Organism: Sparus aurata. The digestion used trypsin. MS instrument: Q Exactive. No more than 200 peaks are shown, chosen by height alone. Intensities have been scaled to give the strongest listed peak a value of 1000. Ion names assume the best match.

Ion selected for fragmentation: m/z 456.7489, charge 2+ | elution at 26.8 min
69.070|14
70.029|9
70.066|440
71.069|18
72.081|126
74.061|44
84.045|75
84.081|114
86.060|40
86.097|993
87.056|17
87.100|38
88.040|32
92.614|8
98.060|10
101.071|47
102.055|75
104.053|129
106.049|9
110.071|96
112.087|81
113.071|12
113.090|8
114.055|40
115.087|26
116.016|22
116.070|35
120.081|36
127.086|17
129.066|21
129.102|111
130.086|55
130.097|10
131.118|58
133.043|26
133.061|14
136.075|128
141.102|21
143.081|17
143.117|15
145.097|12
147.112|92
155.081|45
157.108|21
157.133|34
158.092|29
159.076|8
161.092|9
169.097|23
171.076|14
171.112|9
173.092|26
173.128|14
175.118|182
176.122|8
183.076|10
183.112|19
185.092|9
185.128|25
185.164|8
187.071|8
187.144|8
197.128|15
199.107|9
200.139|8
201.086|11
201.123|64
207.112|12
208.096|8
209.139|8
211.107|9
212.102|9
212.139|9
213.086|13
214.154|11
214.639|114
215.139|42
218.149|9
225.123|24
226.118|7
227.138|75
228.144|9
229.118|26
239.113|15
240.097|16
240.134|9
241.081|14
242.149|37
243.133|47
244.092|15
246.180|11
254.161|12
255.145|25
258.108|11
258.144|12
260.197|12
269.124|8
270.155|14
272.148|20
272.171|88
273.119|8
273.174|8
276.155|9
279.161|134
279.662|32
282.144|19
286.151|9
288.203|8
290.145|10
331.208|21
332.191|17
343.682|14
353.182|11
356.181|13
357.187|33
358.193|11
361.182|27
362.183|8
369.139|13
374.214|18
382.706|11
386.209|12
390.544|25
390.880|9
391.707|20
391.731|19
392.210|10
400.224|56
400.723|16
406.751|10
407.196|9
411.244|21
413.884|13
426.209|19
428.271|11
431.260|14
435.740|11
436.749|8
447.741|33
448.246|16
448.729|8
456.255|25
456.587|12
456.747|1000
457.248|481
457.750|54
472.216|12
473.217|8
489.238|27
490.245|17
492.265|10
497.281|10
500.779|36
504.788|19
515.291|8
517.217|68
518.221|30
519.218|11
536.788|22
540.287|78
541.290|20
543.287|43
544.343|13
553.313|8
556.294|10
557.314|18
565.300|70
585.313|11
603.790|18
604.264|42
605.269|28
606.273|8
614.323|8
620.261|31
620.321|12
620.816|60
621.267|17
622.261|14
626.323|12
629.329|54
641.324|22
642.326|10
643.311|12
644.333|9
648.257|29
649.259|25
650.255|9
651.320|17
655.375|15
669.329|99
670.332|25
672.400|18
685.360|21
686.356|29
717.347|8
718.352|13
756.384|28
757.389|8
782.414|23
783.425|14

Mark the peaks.
175.118	y1+
272.171	y2+
428.271	y3+
557.314	y4+
279.161	y4++
686.356	y5+
343.682	y5++
400.224	y6++
114.055	b1+
227.138	b2+
356.181	b3+
641.324	b5+
157.108	y1-H2O+
158.092	y1-NH3+
254.161	y2-H2O+
255.145	y2-NH3+
411.244	y3-NH3+
540.287	y4-NH3+
270.155	y4-H2O++
669.329	y5-NH3+
782.414	y6-NH3+
391.707	y6-NH3++
361.182	b6-NH3++
86.060	a1+
447.741	precursor-H2O++
456.747	precursor++
215.139	internal LE-CO
225.123	internal LE-H2O
243.133	internal LE
286.151	internal ER
70.066	P immonium
84.045	E-H2O immonium
86.097	L/I immonium
102.055	E immonium
112.087	R-NH3 immonium
71.069	P immonium 13C
87.100	L/I immonium 13C
113.090	R-NH3 immonium 13C
176.122	y1+ 13C
273.174	y2+ 13C
279.662	y4++ 13C
392.210	y6-NH3++ 13C
400.723	y6++ 13C
448.246	precursor-H2O++ 13C
457.248	precursor++ 13C
457.750	precursor++ 13C2
541.290	y4-NH3+ 13C
642.326	b5+ 13C
670.332	y5-NH3+ 13C

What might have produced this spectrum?
[Acetyl]-ALEERPR [near certain, 99%]
Likely also present: RAEC[Carbamidomethyl]MLDQADR, 3+, precursor 455.54. Ions: b2+ 228.144, y2+ 290.145, b3+ 357.187, y4+ 489.238, b4+ 517.217, y5+ 604.264, b5+ 648.257, y6+ 717.347